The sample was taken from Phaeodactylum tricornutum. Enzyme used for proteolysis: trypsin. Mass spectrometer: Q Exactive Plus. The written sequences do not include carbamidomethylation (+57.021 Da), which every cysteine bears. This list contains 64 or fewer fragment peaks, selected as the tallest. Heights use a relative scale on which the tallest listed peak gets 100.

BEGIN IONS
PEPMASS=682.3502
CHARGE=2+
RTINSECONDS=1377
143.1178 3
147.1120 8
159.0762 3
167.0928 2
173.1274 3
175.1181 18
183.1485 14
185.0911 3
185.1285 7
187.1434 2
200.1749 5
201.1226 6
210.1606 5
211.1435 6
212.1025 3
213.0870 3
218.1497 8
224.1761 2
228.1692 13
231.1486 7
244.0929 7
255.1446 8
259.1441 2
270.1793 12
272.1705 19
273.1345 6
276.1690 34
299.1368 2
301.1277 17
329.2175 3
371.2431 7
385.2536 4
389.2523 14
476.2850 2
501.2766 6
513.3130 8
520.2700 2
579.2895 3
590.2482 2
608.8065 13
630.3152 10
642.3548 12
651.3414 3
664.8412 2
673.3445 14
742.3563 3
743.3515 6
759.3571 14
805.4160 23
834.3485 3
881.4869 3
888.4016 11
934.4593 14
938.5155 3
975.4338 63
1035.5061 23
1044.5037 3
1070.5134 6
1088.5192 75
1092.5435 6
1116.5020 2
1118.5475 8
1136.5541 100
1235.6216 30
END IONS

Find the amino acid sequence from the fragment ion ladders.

The neutral mass calculated from the precursor m/z 682.3502 and charge 2+ is 1362.686 Da.

y ladder (C-terminus first), start = water + proton (19.018):
y1 175.1181: +156.1003 = R
y2 272.1705: +97.0524 = P
y4 501.2766: +229.1061 = a gap that fits Q + T (order open)
y5 630.3152: +129.0386 = E
y6 759.3571: +129.0419 = E
y7 888.4016: +129.0445 = E
y8 975.4338: +87.0322 = S
y9 1088.5192: +113.0854 = L/I
MH+ - last y ion: 275.17 = a gap that fits F + K (order open)

The b-ion series, read from the N-terminus, with a start of 1.007 (one proton):
b2 276.1690: +275.1617 = a gap that fits F + K (order open)
b3 389.2523: +113.0833 = L/I
b4 476.2850: +87.0327 = S

Reading, N- to C-terminus: <gap 275.1617>LSEEE<gap 229.1061>PR (unresolved stretches are given as masses). I and L are not distinguished.

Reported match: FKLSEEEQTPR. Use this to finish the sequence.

Gap 275.1617 -> FK (275.163)
Gap 229.1061 -> QT (229.106)
Whole peptide: calculated 1362.678 Da, measured 1362.686.

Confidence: 0.90
Ion assignments: 173.13 [LS-CO internal] | 175.12 [y1] | 201.12 [LS internal] | 255.14 [y2-NH3] | 259.14 [b2-NH3] | 272.17 [y2] | 276.17 [b2] | 329.22 [KLS internal] | 371.24 [b3-H2O] | 389.25 [b3] | 476.29 [b4] | 501.28 [y4] | 608.81 [y10^2] | 630.32 [y5] | 673.34 [precursor-H2O^2] | 759.36 [y6] | 888.40 [y7] | 975.43 [y8] | 1070.51 [y9-H2O] | 1088.52 [y9]